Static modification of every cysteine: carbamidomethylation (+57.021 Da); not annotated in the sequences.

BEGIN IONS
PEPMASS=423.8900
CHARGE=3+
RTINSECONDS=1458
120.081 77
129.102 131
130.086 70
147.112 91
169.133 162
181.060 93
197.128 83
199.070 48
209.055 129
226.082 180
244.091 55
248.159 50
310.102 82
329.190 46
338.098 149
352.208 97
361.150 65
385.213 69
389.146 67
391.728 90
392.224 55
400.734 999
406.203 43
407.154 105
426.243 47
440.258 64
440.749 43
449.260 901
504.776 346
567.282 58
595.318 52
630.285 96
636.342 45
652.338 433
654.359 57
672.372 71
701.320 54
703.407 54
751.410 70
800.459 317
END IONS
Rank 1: ENEPPGRELTK
Reliability: 90%
Not ruled out: none
PTMs: none | Formula: C53H88N16O20 | Calculated monoisotopic mass: 1268.6361 Da | Bond coverage: 6 of 10 | Residues the ladder does not order: E1-N2, G6-L9
Peak labels:
m/z 400.734: y_7²⁺
m/z 449.260: y_8²⁺
m/z 504.776: y_9-H2O²⁺
m/z 800.459: y_7
m/z 226.082: b_2-H2O
m/z 129.102: y_1-H2O
m/z 352.208: y_6²⁺
m/z 147.112: y_1
m/z 391.728: y_7-H2O²⁺
m/z 130.086: y_1-NH3
m/z 440.258: y_8-H2O²⁺
m/z 654.359: internal-PGRELT
m/z 244.091: b_2
m/z 392.224: y_7-NH3²⁺
m/z 703.407: y_6
m/z 248.159: y_2
m/z 440.749: y_8-NH3²⁺

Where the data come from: Taxon: Homo sapiens. Proteins were proteolysed with trypsin. Fragmentation used: HCD.